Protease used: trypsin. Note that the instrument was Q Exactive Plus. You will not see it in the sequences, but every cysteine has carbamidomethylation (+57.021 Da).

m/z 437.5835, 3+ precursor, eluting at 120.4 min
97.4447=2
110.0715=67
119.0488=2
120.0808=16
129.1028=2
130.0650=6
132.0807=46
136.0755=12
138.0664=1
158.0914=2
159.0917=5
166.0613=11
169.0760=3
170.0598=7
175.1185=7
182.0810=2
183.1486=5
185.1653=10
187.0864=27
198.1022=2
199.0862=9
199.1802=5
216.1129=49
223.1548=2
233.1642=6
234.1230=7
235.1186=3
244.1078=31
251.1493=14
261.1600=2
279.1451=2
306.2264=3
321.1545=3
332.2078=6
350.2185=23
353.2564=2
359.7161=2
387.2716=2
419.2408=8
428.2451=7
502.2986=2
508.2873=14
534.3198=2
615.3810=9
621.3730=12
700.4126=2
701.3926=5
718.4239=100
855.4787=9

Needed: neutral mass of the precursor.
(m/z − 1.00728) × 3 = 1309.729 Da.

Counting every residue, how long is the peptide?
Its length is 11 residues.

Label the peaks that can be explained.
y1: 175.1185
y4: 508.2873
y5: 621.3730
y6: 718.4239
y6 2+: 359.7161
y7: 855.4787
y7 2+: 428.2451
y9 2+: 534.3198
b2: 244.1078
y1-NH3: 158.0914
y2-NH3: 321.1545
y6-NH3: 701.3926
a2: 216.1129
internal-IH-CO: 223.1548
internal-HP: 235.1186
internal-IH: 251.1493
internal-VIH: 350.2185
immonium H: 110.0715
immonium Y: 136.0755
immonium W: 159.0917

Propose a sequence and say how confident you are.
GWVIHPLGLYR (confident)

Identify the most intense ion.
The m/z 718.4239 peak is y6, meaning the last 6 residues (PLGLYR), charge 1+.

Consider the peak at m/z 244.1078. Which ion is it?
The peak at m/z 244.1078 belongs to b2, i.e. the first 2 residues (GW), charge 1+.

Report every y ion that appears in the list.
y1, y4, y5, y6, y7 and y9.

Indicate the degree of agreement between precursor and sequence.
Since the calculated m/z is 437.5838, the error works out to -0.7 ppm.